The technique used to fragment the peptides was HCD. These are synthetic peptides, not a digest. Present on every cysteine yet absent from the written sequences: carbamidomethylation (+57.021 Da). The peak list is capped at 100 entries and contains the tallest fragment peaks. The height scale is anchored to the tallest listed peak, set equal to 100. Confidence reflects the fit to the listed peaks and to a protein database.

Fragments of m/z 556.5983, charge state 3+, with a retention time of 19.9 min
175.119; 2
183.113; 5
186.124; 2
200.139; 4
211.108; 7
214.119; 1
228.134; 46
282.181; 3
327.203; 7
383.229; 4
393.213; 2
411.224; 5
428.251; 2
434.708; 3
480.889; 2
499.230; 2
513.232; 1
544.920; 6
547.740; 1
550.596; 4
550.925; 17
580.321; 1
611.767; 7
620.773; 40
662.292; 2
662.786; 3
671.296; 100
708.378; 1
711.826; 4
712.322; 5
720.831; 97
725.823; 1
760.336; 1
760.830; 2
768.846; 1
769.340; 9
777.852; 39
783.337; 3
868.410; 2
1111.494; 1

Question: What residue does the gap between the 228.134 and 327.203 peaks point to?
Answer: Gap: 99.069 | Match: valine (V) | Residue mass: 99.068

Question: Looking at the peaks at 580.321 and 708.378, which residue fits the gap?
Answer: Here the gap is 128.057, a match for glutamine (Q) with its residue mass of 128.059.

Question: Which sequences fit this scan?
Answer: LNVTENECQNYKR (firm)

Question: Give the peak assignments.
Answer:
671.296 → y10^2
720.831 → y11^2
228.134 → b2
620.773 → y9^2
777.852 → y12^2
550.925 → prec-NH3^3
769.340 → y12-NH3^2
327.203 → b3
211.108 → b2-NH3
611.767 → y9-H2O^2
712.322 → y11-NH3^2
411.224 → b4-NH3
550.596 → prec-H2O^3
200.139 → a2
711.826 → y11-H2O^2
662.786 → y10-NH3^2
434.708 → y6^2
499.230 → y7^2
662.292 → y10-H2O^2
480.889 → y11^3
175.119 → y1
868.410 → y6
186.124 → int(NV-CO)
428.251 → b4
768.846 → y12-H2O^2
547.740 → y8-NH3^2
214.119 → int(NV)
1111.494 → y8
708.378 → y5
580.321 → y4